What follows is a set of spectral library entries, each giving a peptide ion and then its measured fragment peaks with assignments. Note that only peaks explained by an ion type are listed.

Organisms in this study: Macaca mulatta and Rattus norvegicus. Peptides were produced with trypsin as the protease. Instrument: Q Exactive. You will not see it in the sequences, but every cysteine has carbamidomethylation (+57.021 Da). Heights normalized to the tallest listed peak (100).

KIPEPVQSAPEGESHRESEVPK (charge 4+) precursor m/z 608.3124
(169.1329,16) <internal PV-28>
(197.1276,14) <internal PV>
(198.0862,12) <internal QS-18>
(199.1063,20) <internal PE-28>
(216.0963,10) <internal QS>
(226.1539,18) <y2-18>
(227.1016,39) <internal PE>
(244.1646,100) <y2>
(324.1538,14) <internal PEP>
(325.1866,17) <internal PVQ>
(343.2333,6) <y3>
(423.2219,26) <internal PEPV>
(431.2429,16) <b8-18^2>
(440.2487,11) <b8^2>
(468.2808,48) <b4>
(494.2375,23) <y13^3>
(565.3314,20) <b5>
(599.2997,23) <y10^2>
(627.8052,16) <y11^2>
(670.3377,6) <y6-18>
(692.3251,12) <y12^2>
(740.8531,93) <y13^2>
(776.3704,11) <y14^2>
(819.8879,36) <y15^2>
(861.4773,13) <b8-18>
(875.4014,18) <y16-17^2>
(879.4936,10) <b8>
(883.9189,6) <y16^2>
(884.4204,10) <y16^2 M+1>
Assignment confidence: near certain

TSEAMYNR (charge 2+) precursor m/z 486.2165
(74.0606,66) <a1>
(84.0448,24) <immonium E-18>
(87.0556,6) <immonium N>
(102.0552,49) <immonium E>
(112.0870,6) <immonium R-17>
(136.0755,12) <immonium Y>
(158.0922,9) <y1-17>
(161.0917,82) <a2>
(171.0762,36) <b2-18>
(175.1186,44) <y1>
(189.0865,56) <b2>
(199.0707,12) <internal SE-18>
(217.0816,21) <internal SE>
(300.1177,34) <b3-18>
(318.1286,14) <b3>
(654.3004,100) <y5>
(765.3344,10) <y6-18>
(783.3423,87) <y6>
(852.3618,7) <y7-18>
(870.3742,30) <y7>
Assignment confidence: very likely